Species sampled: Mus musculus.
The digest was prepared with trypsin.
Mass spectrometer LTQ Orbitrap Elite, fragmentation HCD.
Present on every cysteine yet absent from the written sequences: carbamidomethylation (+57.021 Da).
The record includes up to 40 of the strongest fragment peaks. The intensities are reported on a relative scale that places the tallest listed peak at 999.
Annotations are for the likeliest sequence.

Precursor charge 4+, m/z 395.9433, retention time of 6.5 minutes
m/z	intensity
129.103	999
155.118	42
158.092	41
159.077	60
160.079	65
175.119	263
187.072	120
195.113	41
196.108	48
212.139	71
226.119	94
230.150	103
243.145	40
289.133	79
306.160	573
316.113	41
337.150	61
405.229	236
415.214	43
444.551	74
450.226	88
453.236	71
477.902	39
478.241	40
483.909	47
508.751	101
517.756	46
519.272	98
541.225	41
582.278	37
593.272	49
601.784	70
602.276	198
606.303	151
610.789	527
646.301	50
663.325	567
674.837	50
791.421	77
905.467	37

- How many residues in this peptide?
  Length: 14 residues.

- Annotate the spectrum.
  {"175.119": "y1", "306.160": "y2", "405.229": "y3", "519.272": "y4", "606.303": "y5", "663.325": "y6", "791.421": "y7", "905.467": "y8", "453.236": "y8++", "517.756": "y9++", "582.278": "y10++", "610.789": "y11++", "674.837": "y12++", "450.226": "y12+++", "483.909": "y13+++", "158.092": "y1-NH3", "289.133": "y2-NH3", "646.301": "y6-NH3", "508.751": "y9-H2O++", "601.784": "y11-H2O++", "602.276": "y11-NH3++", "159.077": "int. GE-CO", "187.072": "int. GE", "212.139": "int. TK-H2O", "230.150": "int. TK", "243.145": "int. NK", "316.113": "int. GEE"}

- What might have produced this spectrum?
  MTKGEENKGSNVMR, probability 99%

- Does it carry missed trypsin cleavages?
  2 altogether: after K3 and K8.

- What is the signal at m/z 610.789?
  m/z 610.789, ion y11++, the last 11 residues (GEENKGSNVMR), charge 2+.

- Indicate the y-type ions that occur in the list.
  y1, y2, y3, y4, y5, y6, y7, y8, y9, y10, y11, y12 and y13.